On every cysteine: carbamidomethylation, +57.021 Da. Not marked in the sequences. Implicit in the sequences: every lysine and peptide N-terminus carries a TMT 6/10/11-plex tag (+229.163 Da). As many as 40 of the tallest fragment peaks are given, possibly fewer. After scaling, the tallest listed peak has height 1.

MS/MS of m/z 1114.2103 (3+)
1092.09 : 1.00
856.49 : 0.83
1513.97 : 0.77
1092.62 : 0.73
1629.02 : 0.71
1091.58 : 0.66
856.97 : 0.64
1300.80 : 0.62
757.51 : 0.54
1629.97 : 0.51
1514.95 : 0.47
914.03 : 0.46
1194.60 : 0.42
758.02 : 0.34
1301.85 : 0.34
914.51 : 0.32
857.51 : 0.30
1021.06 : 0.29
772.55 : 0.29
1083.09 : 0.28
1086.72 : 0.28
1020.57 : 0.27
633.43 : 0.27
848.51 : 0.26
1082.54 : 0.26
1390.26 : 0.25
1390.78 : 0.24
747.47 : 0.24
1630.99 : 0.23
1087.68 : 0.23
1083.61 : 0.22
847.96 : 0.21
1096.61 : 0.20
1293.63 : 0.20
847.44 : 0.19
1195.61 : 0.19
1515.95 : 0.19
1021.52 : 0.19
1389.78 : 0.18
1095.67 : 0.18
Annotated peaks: {"633.43": "y6", "747.47": "y7", "757.51": "b12++", "772.55": "b5", "847.44": "y16-H2O++", "848.51": "y8", "856.49": "y16++", "914.03": "y17++", "1020.57": "y19++", "1086.72": "b8", "1087.68": "b8 iso1", "1194.60": "y11", "1195.61": "y11 iso1", "1293.63": "y12", "1300.80": "b10", "1301.85": "b10 iso1", "1389.78": "b24++", "1513.97": "b12", "1514.95": "b12 iso1", "1629.02": "b13", "1629.97": "b13 iso1"}
Assignment: SQLTISNLDVNVDPGTYVCN(+0.98)ATNAQGTTR selected as M+1, 0.65; else SQLTISN(+0.98)LDVNVDPGTYVCN(+0.98)ATNAQGTTR, 0.10; else SQLTISNLDVN(+0.98)VDPGTYVCN(+0.98)ATNAQGTTR, 0.10

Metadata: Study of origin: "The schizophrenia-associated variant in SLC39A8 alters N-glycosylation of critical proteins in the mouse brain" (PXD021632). The study asks whether the schizophrenia-associated A391T variant of the manganese transporter SLC39A8 changes protein N-glycosylation in the brain, using homozygous knock-in mice compared with wild type. Cortex N-glycopeptides from several mice were enriched, TMT-labelled, pooled and fractionated by high-pH reversed phase. These runs are fractions of one multiplexed pool. Conditions of this sample: organism: Mus musculus; material: cerebral cortex; time: adult; extract: N-glycopeptides (HILIC and multi-lectin enrichment, PNGase F deglycosylated); fraction: 8. The protease here was trypsin. Spectra were acquired by CID fragmentation; the instrument was Orbitrap Fusion Lumos. Low-resolution MS/MS; allow 0.5 m/z on fragment masses.